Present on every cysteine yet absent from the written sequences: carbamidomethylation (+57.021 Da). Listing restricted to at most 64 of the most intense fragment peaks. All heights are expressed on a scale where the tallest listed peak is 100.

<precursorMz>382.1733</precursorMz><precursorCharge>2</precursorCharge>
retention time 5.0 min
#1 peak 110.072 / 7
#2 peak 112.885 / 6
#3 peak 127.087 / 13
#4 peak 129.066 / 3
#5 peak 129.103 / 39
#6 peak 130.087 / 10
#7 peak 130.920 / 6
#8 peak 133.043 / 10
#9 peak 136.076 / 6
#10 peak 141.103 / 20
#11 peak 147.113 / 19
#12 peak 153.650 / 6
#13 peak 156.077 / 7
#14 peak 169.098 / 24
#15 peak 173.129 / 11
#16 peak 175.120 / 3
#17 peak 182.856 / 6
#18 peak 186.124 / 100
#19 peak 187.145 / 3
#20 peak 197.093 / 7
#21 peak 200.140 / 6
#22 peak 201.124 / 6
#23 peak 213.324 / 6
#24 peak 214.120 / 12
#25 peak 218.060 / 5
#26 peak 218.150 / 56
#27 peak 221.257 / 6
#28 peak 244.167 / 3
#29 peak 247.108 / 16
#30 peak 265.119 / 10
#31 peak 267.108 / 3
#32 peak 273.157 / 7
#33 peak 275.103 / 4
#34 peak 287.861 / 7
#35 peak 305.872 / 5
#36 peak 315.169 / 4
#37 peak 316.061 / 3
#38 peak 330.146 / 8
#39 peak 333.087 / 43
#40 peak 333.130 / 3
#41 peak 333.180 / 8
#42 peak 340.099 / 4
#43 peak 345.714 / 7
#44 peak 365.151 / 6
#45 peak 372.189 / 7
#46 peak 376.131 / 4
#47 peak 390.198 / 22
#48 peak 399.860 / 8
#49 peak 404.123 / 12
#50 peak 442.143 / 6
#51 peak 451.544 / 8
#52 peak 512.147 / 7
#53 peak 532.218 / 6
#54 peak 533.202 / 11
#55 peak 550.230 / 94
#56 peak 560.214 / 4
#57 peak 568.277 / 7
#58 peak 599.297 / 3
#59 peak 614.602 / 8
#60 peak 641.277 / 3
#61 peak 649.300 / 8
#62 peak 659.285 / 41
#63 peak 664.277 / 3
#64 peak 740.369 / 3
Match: NVCGDAK
Match probability: 99%
Mods: only the fixed ones
Elemental formula: C29H50N10O12S
Precursor mass error: -1.3 ppm
Backbone bonds with an ion: 6 of 6
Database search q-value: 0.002
Protein match: Elongation factor 1-alpha (TEF1, P02994)
Location: 322-328
Taxon: Saccharomyces cerevisiae
Peaks accounted for:
ion	m/z
y1-H2O	129.103
y1-NH3	130.087
imm C(cam)	133.043
y1	147.113
a2	186.124
b2-NH3	197.093
y2-H2O	200.140
y2-NH3	201.124
b2	214.120
int CG	218.060
y2	218.150
y5-NH3^2	267.108
y3-H2O	315.169
int CGD	333.087
y3	333.180
y4-H2O	372.189
y4	390.198
int CGDA	404.123
y5-H2O	532.218
y5-NH3	533.202
y5	550.230
y6	649.300

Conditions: The material is from Saccharomyces cerevisiae. Experimental condition: material: affinity-purified protein complexes from cell lysate; medium: YPD rich medium; time: grown to OD600 1.0; extract: anti-FLAG or IgG bead affinity purification, on-bead trypsin digest. The sample was digested using trypsin. Data were collected with HCD fragmentation on Q Exactive HF.